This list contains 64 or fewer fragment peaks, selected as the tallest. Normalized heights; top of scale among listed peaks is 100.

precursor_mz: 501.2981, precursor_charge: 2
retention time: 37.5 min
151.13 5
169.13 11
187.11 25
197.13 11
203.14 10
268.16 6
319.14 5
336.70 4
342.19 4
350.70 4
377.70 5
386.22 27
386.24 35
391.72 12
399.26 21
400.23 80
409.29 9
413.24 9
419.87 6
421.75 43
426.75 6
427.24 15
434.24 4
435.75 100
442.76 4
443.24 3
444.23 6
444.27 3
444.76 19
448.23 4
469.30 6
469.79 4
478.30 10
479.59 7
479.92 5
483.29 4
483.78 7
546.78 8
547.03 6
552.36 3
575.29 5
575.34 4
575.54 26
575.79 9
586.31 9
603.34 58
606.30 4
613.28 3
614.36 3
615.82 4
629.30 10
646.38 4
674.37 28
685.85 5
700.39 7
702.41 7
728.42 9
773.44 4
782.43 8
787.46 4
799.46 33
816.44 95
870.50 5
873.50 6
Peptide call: KRNGFPVAL
Confidence in the match: firm
Mods: none
Calculated mass: 1000.5818 Da
Explained intensity: 46%
Bond coverage: 5 of 8
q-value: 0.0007
Peak identities: 203.14 y2, 399.26 y4, 873.50 y8, 603.34 b5, 700.39 b6, 350.70 b6^2, 799.46 b7, 400.23 b7^2, 870.50 b8, 435.75 b8^2, 586.31 b5-17, 342.19 b6-17^2, 782.43 b7-17, 391.72 b7-17^2, 426.75 b8-18^2, 427.24 b8-17^2, 575.34 a5, 169.13 int. PV-28, 197.13 int. PV, 268.16 int. PVA, 319.14 int. NGF

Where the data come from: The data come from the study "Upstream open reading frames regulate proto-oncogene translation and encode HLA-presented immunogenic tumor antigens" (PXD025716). The sample under study is from Homo sapiens. Recorded for this sample: material: CD34-enriched hematopoietic progenitor cells from mobilized blood; clinical group: benign (no hematological malignancy); extract: HLA class I peptides (W6/32 immunoaffinity); method: nano-LC-MS/MS, Orbitrap Fusion Lumos, CID, positive. The peptides went into the measurement without being digested by a protease. The fragmentation method was CID.